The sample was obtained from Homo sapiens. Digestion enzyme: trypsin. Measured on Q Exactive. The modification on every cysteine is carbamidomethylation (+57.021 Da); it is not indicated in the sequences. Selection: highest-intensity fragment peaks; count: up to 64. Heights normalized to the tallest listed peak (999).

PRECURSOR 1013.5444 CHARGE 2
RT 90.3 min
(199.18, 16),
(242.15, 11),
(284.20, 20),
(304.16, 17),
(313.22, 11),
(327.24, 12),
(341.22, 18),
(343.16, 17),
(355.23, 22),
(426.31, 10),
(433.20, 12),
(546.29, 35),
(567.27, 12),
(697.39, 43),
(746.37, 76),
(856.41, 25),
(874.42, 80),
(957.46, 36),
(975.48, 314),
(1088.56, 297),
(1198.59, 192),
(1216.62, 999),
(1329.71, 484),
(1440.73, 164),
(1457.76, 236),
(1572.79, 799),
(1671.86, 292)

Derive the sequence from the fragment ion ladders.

Precursor m/z = 1013.5444, charge = 2+, neutral mass = 2025.074 Da.

y ions, from the C-terminus, starting at water plus a proton (19.018):
y2 304.16: +285.14 = a gap that could be E + R, or V + W
y3 433.20: +129.04 = E
y4 546.29: +113.09 = L/I
y6 746.37: +200.08 = a gap that could be A + E
y7 874.42: +128.05 = Q
y8 975.48: +101.06 = T
y9 1088.56: +113.08 = L/I
y10 1216.62: +128.06 = Q
y11 1329.71: +113.09 = L/I
y12 1457.76: +128.05 = Q
y13 1572.79: +115.03 = D
y14 1671.86: +99.07 = V
Delta (MH+ - last y): 354.22 = residues not identified by this step

b fragments, read from the N-terminus, starting with one proton (1.007):
b(n) 284.20: +283.19 = residues not identified by this step
b(n) 355.23: +71.03 = A
b(n) 697.39: +342.16 = residues not identified by this step

Partial sequence: [gap 283.19]AVDQLQLTQ[gap 200.08]LE[gap 285.14]. Mass does not tell L from I, so L stands for either.

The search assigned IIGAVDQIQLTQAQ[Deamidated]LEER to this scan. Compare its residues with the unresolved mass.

283.19 = IIG (calculated 283.190)
200.08 = AQ[Deamidated] (calculated 200.080)
285.14 = ER (calculated 285.144)
The whole peptide comes to 2025.074 Da, against 2025.074 measured.

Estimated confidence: highly likely
Annotated peaks:
304.16	y2 +ER
433.20	y3 +E
546.29	y4 +L
746.37	y6 +AQ[Deamidated]
874.42	y7 +Q
975.48	y8 +T
1088.56	y9 +L
1216.62	y10 +Q
1329.71	y11 +I
1457.76	y12 +Q
1572.79	y13 +D
1671.86	y14 +V
284.20	b3 +IIG
355.23	b4 +A
697.39	b7 +VDQ
957.46	y8-H2O
1440.73	y12-NH3
199.18	a2
327.24	a4
242.15	int QI
341.22	int IGAV
343.16	int VDQ